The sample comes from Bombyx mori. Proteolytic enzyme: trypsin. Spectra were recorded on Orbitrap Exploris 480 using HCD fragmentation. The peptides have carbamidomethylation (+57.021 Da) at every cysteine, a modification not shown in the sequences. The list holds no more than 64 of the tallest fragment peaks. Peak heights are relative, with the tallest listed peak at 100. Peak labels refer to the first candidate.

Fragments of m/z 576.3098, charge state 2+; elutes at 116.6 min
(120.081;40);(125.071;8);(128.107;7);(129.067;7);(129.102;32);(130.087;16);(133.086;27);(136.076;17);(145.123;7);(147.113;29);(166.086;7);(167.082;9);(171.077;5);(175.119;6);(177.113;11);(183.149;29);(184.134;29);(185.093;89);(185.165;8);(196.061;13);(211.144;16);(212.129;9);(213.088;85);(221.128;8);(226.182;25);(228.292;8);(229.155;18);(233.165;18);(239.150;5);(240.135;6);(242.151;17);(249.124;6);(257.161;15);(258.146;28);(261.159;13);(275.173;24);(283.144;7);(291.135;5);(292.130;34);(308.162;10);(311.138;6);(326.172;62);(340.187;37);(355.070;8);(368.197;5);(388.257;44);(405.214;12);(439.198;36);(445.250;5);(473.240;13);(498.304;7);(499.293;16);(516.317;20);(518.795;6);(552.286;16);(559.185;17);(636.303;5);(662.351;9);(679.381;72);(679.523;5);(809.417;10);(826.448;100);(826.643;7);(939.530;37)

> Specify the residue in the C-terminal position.
Lysine [K].

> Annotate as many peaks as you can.
147.11 y1 | 275.17 y2 | 388.26 y3 | 516.32 y4 | 679.38 y5 | 826.45 y6 | 939.53 y7 | 518.80 y8(2+) | 213.09 b2 | 326.17 b3 | 473.24 b4 | 636.30 b5 | 129.10 y1-H2O | 130.09 y1-NH3 | 257.16 y2-H2O | 258.15 y2-NH3 | 498.30 y4-H2O | 499.29 y4-NH3 | 662.35 y5-NH3 | 809.42 y6-NH3 | 405.21 y6-NH3(2+) | 308.16 b3-H2O | 185.09 a2 | 183.15 internal PL-CO | 211.14 internal PL | 233.17 internal LF-CO | 242.15 internal QL | 261.16 internal LF | 283.14 internal FY-CO | 292.13 internal YQ | 311.14 internal FY | 439.20 internal FYQ | 552.29 internal LFYQ | 120.08 imm(F) | 136.08 imm(Y)

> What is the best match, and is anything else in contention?
DPLFYQLQK
Confidence in the match: very high

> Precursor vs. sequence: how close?
m/z calculated: 576.3084. Resulting error: +2.4 ppm.

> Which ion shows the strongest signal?
Ion: y6. m/z: 826.448. Corresponds to the last 6 residues (FYQLQK), charge 1+.

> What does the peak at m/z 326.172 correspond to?
The signal at m/z 326.172 corresponds to b3, namely the first 3 residues (DPL), charge 1+.

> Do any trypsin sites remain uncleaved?
No.